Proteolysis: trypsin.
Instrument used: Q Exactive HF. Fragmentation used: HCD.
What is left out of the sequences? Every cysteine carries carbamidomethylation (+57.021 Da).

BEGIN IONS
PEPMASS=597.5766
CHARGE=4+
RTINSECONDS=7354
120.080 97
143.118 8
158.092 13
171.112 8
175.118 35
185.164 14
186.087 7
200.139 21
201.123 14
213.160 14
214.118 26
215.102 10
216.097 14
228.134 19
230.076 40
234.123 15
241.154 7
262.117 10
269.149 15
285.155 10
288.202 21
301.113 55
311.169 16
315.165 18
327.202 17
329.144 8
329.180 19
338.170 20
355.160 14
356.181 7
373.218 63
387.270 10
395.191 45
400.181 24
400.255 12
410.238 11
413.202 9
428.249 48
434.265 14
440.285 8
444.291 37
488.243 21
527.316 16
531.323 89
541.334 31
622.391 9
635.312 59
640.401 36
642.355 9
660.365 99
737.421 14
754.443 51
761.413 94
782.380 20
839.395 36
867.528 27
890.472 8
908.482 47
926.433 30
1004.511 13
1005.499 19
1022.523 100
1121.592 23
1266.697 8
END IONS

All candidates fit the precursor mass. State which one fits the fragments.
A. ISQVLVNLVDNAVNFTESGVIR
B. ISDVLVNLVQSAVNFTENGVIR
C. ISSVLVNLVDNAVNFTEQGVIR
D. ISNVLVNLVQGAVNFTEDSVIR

Result: A, ISQVLVNLVDNAVNFTESGVIR. Per candidate, the matched b and y ions number 18 for A, 5 for B, 5 for C and 6 for D.

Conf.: 99%
Annotated peaks: 120.080 is imm. F, 143.118 is int(AV-CO), 158.092 is y(1)-NH3, 171.112 is int(AV), 175.118 is y(1), 185.164 is int(VL-CO), 186.087 is int(NA), 200.139 is int(QV-CO), 201.123 is b(2), 213.160 is int(VL), 214.118 is int(VN), 215.102 is int(VD), 216.097 is int(SQ), 228.134 is int(QV), 230.076 is int(DN), 234.123 is int(NF-CO), 262.117 is int(NF), 285.155 is int(NAV), 288.202 is y(2), 301.113 is int(DNA), 311.169 is b(3)-H2O, 315.165 is int(SQV), 327.202 is int(LVN), 329.144 is int(VDN), 329.180 is b(3), 387.270 is y(3), 400.181 is int(VDNA), 400.255 is a(4), 410.238 is b(4)-H2O, 428.249 is b(4), 440.285 is int(QVLV), 444.291 is y(4), 531.323 is y(5), 541.334 is b(5), 622.391 is b(6)-H2O, 640.401 is b(6), 642.355 is y(6)-H2O, 660.365 is y(6), 737.421 is b(7)-NH3, 754.443 is b(7), 761.413 is y(7), 867.528 is b(8), 890.472 is y(8)-H2O, 908.482 is y(8), 1004.511 is y(9)-H2O, 1005.499 is y(9)-NH3, 1022.523 is y(9), 1121.592 is y(10), 1266.697 is b(12)